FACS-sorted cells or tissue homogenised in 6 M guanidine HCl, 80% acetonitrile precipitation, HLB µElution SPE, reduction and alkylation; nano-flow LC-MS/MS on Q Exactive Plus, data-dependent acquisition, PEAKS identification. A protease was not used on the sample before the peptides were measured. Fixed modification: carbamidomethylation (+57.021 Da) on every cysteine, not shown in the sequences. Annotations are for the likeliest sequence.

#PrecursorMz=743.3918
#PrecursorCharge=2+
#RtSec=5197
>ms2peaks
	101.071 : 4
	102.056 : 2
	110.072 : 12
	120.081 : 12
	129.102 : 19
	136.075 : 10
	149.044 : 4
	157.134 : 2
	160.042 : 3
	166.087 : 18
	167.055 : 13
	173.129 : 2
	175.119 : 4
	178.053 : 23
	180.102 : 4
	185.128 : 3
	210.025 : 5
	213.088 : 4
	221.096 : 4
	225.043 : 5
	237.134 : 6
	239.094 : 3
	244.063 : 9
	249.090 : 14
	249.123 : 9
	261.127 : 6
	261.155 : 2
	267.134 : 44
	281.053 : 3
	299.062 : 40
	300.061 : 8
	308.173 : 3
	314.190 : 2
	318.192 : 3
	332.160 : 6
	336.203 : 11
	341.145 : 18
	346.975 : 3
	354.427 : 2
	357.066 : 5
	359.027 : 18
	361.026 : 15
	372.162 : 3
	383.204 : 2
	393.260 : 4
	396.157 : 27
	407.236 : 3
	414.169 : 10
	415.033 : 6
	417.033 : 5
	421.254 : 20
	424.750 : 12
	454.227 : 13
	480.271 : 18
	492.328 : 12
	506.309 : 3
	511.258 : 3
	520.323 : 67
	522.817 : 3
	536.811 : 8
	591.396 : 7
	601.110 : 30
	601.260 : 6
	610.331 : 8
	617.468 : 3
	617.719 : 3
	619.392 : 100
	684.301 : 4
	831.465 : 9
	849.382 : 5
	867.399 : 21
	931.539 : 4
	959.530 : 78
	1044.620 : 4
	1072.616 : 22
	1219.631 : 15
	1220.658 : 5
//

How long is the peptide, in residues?
Residue count: 13.

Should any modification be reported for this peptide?
Yes. Modification(s): oxidation on M11.

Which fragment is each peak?
Q immonium (101.071), H immonium (110.072), F immonium (120.081), a2 (157.134), y1 (166.087), b2 (185.128), PD internal (213.088), M[+15.9949]T-CO internal (221.096), VH internal (237.134), M[+15.9949]T internal (249.090), y2-H2O (249.123), LM[+15.9949] internal (261.127), y2 (267.134), AVH internal (308.173), VHV internal (336.203), PDQ internal (341.145), a4 (393.260), y3-H2O (396.157), b8-H2O^2+ (407.236), y3 (414.169), b4 (421.254), PDQL internal (454.227), b9^2+ (480.271), a5 (492.328), b5 (520.323), b10^2+ (536.811), a6 (591.396), PDQLM[+15.9949] internal (601.260), b11^2+ (610.331), b6 (619.392), b8 (831.465), y7-H2O (849.382), y7 (867.399), a9 (931.539), b9 (959.530), a10 (1044.620), b10 (1072.616)

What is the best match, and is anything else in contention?
IAVHVVPDQLM[+15.9949]TF - 0.99